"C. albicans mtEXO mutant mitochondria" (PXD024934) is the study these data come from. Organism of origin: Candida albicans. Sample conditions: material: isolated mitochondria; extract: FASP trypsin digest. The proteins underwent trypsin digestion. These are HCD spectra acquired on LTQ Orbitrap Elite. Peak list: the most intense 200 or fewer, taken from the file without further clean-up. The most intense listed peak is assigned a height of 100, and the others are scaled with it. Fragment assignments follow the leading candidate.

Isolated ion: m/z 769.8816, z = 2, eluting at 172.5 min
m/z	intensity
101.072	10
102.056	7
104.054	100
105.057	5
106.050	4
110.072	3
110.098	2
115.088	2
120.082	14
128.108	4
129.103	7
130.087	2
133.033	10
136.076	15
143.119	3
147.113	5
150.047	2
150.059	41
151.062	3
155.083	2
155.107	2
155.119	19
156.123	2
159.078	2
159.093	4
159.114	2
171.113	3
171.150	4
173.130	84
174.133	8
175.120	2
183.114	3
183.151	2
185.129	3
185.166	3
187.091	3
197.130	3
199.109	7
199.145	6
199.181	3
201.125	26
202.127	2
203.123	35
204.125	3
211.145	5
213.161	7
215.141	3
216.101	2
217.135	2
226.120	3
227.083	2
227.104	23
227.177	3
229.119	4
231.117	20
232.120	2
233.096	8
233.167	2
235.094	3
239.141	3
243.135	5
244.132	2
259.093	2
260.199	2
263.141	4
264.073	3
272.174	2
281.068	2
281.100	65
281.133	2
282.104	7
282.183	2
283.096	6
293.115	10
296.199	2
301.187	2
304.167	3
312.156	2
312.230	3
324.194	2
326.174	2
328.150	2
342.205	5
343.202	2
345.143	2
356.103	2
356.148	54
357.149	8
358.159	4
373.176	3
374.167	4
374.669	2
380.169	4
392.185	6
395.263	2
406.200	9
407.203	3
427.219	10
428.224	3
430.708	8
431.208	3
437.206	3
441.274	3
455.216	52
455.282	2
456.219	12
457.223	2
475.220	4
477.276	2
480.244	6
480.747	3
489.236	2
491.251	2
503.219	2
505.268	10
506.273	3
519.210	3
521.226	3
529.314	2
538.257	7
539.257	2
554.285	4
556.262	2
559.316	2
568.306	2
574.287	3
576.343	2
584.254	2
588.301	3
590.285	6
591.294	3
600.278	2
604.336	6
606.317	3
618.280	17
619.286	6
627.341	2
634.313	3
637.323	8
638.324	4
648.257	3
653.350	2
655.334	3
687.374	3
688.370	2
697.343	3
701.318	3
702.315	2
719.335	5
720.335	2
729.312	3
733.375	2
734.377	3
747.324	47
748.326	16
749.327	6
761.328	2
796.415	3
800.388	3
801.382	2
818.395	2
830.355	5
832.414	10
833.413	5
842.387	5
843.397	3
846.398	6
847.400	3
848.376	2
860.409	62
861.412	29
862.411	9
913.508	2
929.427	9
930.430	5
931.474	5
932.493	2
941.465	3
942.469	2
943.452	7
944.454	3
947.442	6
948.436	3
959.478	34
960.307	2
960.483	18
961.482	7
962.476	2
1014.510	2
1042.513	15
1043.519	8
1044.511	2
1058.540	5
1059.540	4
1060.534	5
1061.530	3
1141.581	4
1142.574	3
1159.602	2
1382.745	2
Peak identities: 150.06 y(1), 281.10 y(2), 380.17 y(3), 201.13 b(2), 427.22 b(4), 556.26 b(5), 655.33 b(6), 818.40 b(7), 947.44 b(8), 1060.53 b(9), 1159.60 b(10), 183.11 b(2)-H2O, 538.26 b(5)-H2O, 637.32 b(6)-H2O, 800.39 b(7)-H2O, 929.43 b(8)-H2O, 1042.51 b(9)-H2O, 1141.58 b(10)-H2O, 173.13 a(2), 627.34 a(6), 312.23 internal LVV, 324.19 internal ELV-H2O, 326.17 internal VPE, 342.21 internal ELV, 356.15 internal PEE, 392.19 internal EVY, 406.20 internal YEL, 441.27 internal ELVV, 455.22 internal VPEE, 505.27 internal VYEL, 521.23 internal EEVY, 618.28 internal PEEVY, 747.32 internal PEEVYE, 102.06 immonium E, 104.05 immonium M, 136.08 immonium Y, 105.06 immonium M 13C, 151.06 y(1) 13C, 174.13 a(2) 13C, 202.13 b(2) 13C, 282.10 y(2) 13C, 357.15 internal PEE 13C, 407.20 internal YEL 13C, 428.22 b(4) 13C, 456.22 internal VPEE 13C, 457.22 internal VPEE 13C2, 506.27 internal VYEL 13C, 539.26 b(5)-H2O 13C, 619.29 internal PEEVY 13C, 638.32 b(6)-H2O 13C, 748.33 internal PEEVYE 13C, 749.33 internal PEEVYE 13C2, 930.43 b(8)-H2O 13C, 948.44 b(8) 13C, 1043.52 b(9)-H2O 13C, 1061.53 b(9) 13C
Sequences that fit:
  TVPEEVYELVVMM: 0.99
PTMs: none
Monoisotopic mass: 1537.7408 Da
Error: +5.1 ppm
Intensity explained: 51%
Bond coverage: 10 of 12
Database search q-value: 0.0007
Source protein: Mitochondrial import receptor subunit TOM20 (TOM20, Q5AIA0)
Protein positions: 128-140
Species: Candida albicans
Measured neutral mass: 1537.749 Da
Peptide ends: one end was not made by the enzyme